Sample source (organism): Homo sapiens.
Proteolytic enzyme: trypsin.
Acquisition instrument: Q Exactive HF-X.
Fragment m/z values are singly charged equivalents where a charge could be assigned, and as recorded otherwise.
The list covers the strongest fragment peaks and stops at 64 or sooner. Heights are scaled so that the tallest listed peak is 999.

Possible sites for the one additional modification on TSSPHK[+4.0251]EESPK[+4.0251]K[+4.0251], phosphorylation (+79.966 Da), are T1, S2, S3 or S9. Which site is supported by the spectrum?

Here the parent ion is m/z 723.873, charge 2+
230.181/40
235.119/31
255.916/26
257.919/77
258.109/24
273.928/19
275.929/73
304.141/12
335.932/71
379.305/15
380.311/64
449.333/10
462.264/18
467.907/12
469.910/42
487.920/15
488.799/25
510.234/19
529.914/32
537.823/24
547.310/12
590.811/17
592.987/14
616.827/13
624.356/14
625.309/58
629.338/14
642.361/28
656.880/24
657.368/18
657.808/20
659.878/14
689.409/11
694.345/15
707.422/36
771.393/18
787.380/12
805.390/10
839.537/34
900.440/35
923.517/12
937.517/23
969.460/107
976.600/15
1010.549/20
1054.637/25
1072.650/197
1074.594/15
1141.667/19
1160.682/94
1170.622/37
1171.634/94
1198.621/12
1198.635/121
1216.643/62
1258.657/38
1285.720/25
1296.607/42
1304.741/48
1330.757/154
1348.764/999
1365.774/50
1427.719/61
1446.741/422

It is S9, and not S3, that fits b6 at 642.361, b8 at 900.440 and y9 at 1171.634. The site that agrees with b8 at 900.440, y9 at 1171.634 and y10 at 1258.657 is S9 and not S2. Ion(s) b8 at 900.440, y9 at 1171.634 and y10 at 1258.657: match for S9, no match for T1. S9 is the site: TSSPHK[+4.0251]EES[+79.9663]PK[+4.0251]K[+4.0251].

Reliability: firm, 99%
Ions assigned:
* 258.109 = b3-H2O
* 380.311 = y3
* 449.333 = y4-H3PO4
* 488.799 = y8-H3PO4++
* 510.234 = b5
* 547.310 = y4
* 624.356 = y11-H3PO4++
* 642.361 = b6
* 707.422 = y6-H3PO4
* 771.393 = b7
* 787.380 = y6-H2O
* 805.390 = y6
* 839.537 = y7-H3PO4
* 900.440 = b8
* 937.517 = y7
* 969.460 = b9-H3PO4
* 976.600 = y8-H3PO4
* 1074.594 = y8
* 1160.682 = y10-H3PO4
* 1171.634 = y9
* 1198.635 = b11-H3PO4
* 1258.657 = y10
* 1296.607 = b11
* 1446.741 = precursor